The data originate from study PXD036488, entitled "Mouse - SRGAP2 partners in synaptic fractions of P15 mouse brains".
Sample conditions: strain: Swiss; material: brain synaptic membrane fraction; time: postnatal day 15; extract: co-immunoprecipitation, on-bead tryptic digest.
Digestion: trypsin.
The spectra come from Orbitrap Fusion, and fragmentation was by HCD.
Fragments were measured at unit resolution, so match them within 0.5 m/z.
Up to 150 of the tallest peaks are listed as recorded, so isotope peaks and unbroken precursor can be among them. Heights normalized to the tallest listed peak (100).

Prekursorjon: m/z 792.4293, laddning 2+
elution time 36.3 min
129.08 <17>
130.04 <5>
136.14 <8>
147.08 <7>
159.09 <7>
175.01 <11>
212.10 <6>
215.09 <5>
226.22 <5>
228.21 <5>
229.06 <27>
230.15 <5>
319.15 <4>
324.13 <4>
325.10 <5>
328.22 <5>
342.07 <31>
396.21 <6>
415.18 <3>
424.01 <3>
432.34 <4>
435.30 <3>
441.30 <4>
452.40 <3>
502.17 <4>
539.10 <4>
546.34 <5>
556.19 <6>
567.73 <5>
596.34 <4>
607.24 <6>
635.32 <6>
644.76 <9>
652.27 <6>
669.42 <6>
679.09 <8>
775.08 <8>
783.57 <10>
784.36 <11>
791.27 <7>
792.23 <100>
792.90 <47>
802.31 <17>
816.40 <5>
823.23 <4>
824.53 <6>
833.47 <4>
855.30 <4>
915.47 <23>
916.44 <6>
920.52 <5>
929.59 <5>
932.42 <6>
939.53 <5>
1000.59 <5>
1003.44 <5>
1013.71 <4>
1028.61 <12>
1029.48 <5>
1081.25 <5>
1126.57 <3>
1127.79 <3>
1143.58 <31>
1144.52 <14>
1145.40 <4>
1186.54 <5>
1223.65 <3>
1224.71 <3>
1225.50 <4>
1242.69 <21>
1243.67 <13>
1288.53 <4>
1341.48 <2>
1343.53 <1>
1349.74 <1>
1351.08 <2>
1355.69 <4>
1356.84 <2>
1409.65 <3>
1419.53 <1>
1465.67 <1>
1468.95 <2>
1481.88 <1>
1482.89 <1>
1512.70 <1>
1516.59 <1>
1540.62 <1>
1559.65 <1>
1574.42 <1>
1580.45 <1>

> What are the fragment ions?
y1 +R 175.01; y3 +KE 432.34; y4 +N 546.34; y6 +QQ 802.31; y7 +I 915.47; y8 +I 1028.61; y9 +D 1143.58; y10 +V 1242.69; y11 +L 1355.69; b2 +NN 229.06; b3 +L 342.07; b4 +V 441.30; b5 +D 556.19; b6 +I 669.42; b12 1409.65; y3-NH3 415.18; y9-NH3 1126.57; b2-NH3 212.10; b3-H2O 324.13; b3-NH3 325.10; b6-NH3 652.27; parent-H2O^2 783.57; y7+i 916.44; y8+i 1029.48; y9+i 1144.52; y10+i 1243.67; y11+i 1356.84

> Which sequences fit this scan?
1. NNLVDIIQQNKER: confident

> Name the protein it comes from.
Dual specificity calcium/calmodulin-dependent 3',5'-cyclic nucleotide phosphodiesterase 1A (Pde1a, Q61481), residues 502 to 514.

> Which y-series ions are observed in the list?
y1, y3, y4, y6, y7, y8, y9, y10 and y11.

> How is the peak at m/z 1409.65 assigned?
That peak, m/z 1409.65, is b12: the first 12 residues (NNLVDIIQQNKE), charge 1+.